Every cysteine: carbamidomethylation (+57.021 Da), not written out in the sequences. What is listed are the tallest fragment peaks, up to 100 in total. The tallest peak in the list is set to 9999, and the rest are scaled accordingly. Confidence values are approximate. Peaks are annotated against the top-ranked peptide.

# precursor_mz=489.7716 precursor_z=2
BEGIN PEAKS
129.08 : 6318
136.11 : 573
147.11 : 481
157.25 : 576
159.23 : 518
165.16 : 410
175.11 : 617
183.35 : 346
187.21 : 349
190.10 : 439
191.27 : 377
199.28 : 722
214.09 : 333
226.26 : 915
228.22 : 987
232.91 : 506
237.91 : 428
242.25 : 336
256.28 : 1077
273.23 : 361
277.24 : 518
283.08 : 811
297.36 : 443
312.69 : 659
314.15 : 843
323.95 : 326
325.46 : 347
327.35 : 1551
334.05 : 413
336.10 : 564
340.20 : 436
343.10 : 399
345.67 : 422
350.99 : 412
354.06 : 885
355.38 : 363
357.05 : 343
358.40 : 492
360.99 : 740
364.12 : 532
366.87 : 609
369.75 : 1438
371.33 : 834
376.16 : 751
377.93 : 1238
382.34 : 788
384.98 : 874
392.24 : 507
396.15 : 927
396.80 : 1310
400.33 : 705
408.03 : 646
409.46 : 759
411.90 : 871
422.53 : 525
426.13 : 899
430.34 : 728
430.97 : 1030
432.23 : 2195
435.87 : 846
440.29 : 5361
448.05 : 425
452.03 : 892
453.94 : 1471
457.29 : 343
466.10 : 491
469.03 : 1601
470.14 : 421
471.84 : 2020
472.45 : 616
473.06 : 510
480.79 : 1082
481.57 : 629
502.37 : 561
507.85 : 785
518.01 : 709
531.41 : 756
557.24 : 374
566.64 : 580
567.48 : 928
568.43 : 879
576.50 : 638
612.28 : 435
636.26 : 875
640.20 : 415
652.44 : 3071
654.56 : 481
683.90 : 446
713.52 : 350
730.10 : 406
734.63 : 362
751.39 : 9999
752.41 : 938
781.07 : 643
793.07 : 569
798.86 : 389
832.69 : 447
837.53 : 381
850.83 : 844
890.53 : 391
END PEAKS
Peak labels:
147.11 → y1 +K
652.44 → y5
751.39 → y6 +V
426.13 → y7^2+ +V
228.22 → b2 +KV
327.35 → b3 +V
129.08 → y1-H2O
457.29 → y4-H3PO4
734.63 → b7-H3PO4
440.29 → parent-H3PO4^2+
480.79 → parent-H2O^2+
Putative peptide: KVVPNT(ph)LK
Certainty: tentative, 55%
Competing matches: VKVNEAYR, doubtful, 5%
Neutral mass: 977.529 Da

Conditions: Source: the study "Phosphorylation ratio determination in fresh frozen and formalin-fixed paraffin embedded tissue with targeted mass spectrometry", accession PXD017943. The specimen is from Homo sapiens. Sample conditions: material: formalin-fixed paraffin-embedded brain tissue; clinical group: glioblastoma multiforme. The mass spectrometer used for acquisition was Orbitrap Fusion Lumos. Fragments were measured at unit resolution, so match them within 0.5 m/z.